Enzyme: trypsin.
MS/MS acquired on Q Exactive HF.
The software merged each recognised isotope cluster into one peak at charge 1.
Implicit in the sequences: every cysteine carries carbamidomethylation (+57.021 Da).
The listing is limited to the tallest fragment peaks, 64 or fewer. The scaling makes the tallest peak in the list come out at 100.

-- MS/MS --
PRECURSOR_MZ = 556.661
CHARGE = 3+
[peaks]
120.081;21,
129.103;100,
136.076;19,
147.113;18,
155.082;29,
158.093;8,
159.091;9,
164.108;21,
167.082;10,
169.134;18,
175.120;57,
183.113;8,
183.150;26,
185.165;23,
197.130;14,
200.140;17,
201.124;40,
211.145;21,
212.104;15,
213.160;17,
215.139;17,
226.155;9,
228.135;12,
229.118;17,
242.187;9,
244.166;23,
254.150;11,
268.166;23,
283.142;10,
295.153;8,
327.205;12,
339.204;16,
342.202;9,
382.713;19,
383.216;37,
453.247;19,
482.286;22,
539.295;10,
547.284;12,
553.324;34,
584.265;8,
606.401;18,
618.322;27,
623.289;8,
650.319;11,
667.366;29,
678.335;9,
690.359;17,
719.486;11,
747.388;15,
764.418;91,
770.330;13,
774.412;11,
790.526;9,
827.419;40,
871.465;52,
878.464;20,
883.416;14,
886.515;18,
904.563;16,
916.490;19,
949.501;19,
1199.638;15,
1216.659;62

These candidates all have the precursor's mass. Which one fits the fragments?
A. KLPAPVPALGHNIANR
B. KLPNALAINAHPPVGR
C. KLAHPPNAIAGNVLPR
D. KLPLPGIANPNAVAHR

D

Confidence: 99%
Assignments: 158.093 = y1-17; 175.120 = y1; 242.187 = b2; 268.166 = LPG internal; 283.142 = ANP internal; 295.153 = y2-17; 339.204 = PGIA internal; 382.713 = y7^2+; 383.216 = y3; 453.247 = PGIAN internal; 482.286 = y4; 553.324 = y5; 606.401 = b6; 667.366 = y6; 719.486 = b7; 747.388 = y7-17; 764.418 = y7; 790.526 = b8; 878.464 = y8; 904.563 = b9; 949.501 = y9; 1199.638 = y12-17; 1216.659 = y12